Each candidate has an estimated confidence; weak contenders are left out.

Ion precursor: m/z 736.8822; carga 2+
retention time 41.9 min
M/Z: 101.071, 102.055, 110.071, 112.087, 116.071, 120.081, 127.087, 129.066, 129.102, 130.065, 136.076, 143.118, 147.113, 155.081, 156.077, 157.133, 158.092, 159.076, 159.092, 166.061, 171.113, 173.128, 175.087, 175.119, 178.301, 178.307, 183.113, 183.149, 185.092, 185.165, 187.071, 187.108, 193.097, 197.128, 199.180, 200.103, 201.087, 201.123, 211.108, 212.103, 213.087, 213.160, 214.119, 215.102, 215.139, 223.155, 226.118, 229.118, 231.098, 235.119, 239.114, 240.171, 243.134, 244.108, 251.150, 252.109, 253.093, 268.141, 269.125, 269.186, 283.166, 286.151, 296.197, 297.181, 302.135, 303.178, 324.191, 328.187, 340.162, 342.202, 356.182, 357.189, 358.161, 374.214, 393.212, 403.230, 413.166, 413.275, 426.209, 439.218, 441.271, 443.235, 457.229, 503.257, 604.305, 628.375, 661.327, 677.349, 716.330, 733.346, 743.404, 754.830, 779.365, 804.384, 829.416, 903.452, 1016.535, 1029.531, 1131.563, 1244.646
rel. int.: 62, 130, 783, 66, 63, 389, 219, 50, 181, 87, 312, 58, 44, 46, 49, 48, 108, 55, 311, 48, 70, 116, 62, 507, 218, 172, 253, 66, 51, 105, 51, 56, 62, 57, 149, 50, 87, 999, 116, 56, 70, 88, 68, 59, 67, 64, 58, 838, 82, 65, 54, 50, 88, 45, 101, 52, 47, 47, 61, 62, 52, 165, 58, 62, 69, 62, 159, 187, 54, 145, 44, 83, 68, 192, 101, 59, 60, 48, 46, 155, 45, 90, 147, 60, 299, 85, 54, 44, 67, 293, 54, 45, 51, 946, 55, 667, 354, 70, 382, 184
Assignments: 175.119 y1 +R, 303.178 y2 +Q, 374.214 y3 +A, 503.257 y4 +E, 604.305 y5 +T, 733.346 y6 +E, 804.384 y7 +A, 903.452 y8 +V, 1016.535 y9 +L, 1131.563 y10 +D, 1244.646 y11 +L, 229.118 b2 +EV, 342.202 b3 +L, 457.229 b4 +D, 158.092 y1-NH3, 286.151 y2-NH3, 357.189 y3-NH3, 211.108 b2-H2O, 324.191 b3-H2O, 439.218 b4-H2O, 102.055 a1, 201.123 a2, 143.118 int(VA-CO), 171.113 int(VA), 185.165 int(VL-CO), 200.103 int(AQ), 201.087 int(AE), 213.087 int(ET-H2O), 213.160 int(VL), 231.098 int(ET), 302.135 int(AET), 328.187 int(VLD), 441.271 int(VLDL), 101.071 Imm-Q, 112.087 Imm-R-NH3
Call: EVLDLVAETEAQR
P(correct): 99%
Mods: none | Molecular formula: C62H105N17O24 | Explained intensity: 56% | Backbone bonds with an ion: 11 of 12 | From protein: Phosphoinositide phospholipase C (O3P69_019311, A0AAW0SVM2) | Protein positions: 179-191 | Taxon: Scylla paramamosain | Observed mass: 1471.750 Da | Order taken from the database: E1-V2

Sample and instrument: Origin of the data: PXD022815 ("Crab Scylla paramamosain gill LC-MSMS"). The sample material stems from Scylla paramamosain. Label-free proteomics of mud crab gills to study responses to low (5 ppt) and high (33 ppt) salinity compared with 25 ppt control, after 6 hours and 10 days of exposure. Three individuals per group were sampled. Digested with trypsin. Mass spectrometer Orbitrap Fusion Lumos, fragmentation HCD.